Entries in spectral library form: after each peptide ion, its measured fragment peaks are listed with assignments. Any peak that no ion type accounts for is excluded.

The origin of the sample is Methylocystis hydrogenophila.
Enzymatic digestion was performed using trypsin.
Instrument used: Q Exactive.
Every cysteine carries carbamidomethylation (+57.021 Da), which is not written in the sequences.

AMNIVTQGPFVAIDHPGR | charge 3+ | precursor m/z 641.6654
155.08; 133 = int GP
175.09; 496 = a2
175.12; 264 = y1
183.11; 129 = int VT-H2O
200.14; 510 = int NI-CO
201.12; 130 = int VT
203.08; 363 = b2
228.13; 281 = int NI
230.11; 152 = int TQ
232.14; 162 = y2
246.09; 147 = int MN
302.15; 138 = int GPF
317.13; 1000 = b3
329.19; 585 = y3
402.22; 305 = a4
430.21; 272 = b4
466.25; 744 = y4
554.80; 198 = y10^2
581.28; 334 = y5
583.31; 579 = y11^2
638.33; 179 = y12-H2O^2
638.83; 290 = y12-NH3^2
697.86; 428 = y13^2
747.40; 321 = y14^2
765.40; 958 = y7
864.47; 298 = y8
1011.53; 135 = y9
1108.59; 371 = y10
1165.61; 578 = y11
P(correct): 99%

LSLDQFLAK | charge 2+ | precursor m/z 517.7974
84.08; 15 = imm(K-NH3)
86.10; 1000 = imm(L/I)
101.07; 12 = imm(Q)
120.08; 10 = imm(F)
129.10; 29 = y1-H2O
130.09; 18 = y1-NH3
147.11; 49 = y1
173.13; 272 = a2
183.11; 27 = b2-H2O
201.12; 187 = b2
218.15; 74 = y2
229.12; 19 = int LD
244.09; 35 = int DQ
276.13; 11 = int QF
296.20; 24 = b3-H2O
316.15; 10 = int SLD
331.23; 52 = y3
357.18; 21 = int LDQ
391.16; 45 = int DQF
417.74; 15 = y7^2
444.21; 12 = int SLDQ
478.30; 51 = y4
504.24; 45 = int LDQF
589.34; 32 = y5-NH3
606.36; 76 = y5
686.35; 13 = b6-H2O
704.36; 22 = b6
721.39; 182 = y6
834.47; 214 = y7
903.49; 19 = y8-H2O
921.50; 268 = y8
P(correct): 99%